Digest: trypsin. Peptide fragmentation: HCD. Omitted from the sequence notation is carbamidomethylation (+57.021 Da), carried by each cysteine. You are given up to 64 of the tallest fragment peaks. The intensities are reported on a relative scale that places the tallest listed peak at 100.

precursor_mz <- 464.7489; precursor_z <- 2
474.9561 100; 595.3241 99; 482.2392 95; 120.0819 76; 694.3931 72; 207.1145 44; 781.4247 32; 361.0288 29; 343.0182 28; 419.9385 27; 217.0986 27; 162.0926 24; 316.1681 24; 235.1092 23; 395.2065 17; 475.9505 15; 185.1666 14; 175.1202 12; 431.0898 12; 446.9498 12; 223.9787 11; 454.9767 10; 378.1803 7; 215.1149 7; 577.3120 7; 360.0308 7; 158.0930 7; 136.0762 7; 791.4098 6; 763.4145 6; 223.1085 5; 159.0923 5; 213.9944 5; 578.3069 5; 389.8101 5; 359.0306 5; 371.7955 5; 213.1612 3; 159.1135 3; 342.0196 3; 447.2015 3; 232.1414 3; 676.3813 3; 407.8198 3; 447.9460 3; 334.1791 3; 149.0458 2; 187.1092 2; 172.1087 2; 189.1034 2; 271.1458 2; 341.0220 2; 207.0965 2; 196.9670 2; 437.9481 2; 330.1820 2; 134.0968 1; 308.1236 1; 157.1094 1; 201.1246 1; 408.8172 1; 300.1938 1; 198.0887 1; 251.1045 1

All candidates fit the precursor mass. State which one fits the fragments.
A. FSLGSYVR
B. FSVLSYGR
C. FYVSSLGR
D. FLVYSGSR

Option B. Matching b and y ions: 4 for A, 9 for B, 3 for C and 2 for D.

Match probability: 99%
Fragment assignments: [(120.0819, "imm. F"), (136.0762, "imm. Y"), (157.1094, "y1-H2O"), (158.0930, "y1-NH3"), (159.1135, "int(SV-CO)"), (175.1202, "y1"), (185.1666, "int(VL-CO)"), (187.1092, "int(SV)"), (201.1246, "int(LS)"), (207.1145, "a2"), (213.1612, "int(VL)"), (215.1149, "y2-NH3"), (217.0986, "b2-H2O"), (223.1085, "int(SY-CO)"), (232.1414, "y2"), (235.1092, "b2"), (251.1045, "int(SY)"), (300.1938, "int(SVL)"), (308.1236, "int(SYG)"), (316.1681, "b3-H2O"), (334.1791, "b3"), (378.1803, "y3-NH3"), (395.2065, "y3"), (482.2392, "y4"), (577.3120, "y5-H2O"), (595.3241, "y5"), (676.3813, "y6-H2O"), (694.3931, "y6"), (763.4145, "y7-H2O"), (781.4247, "y7")]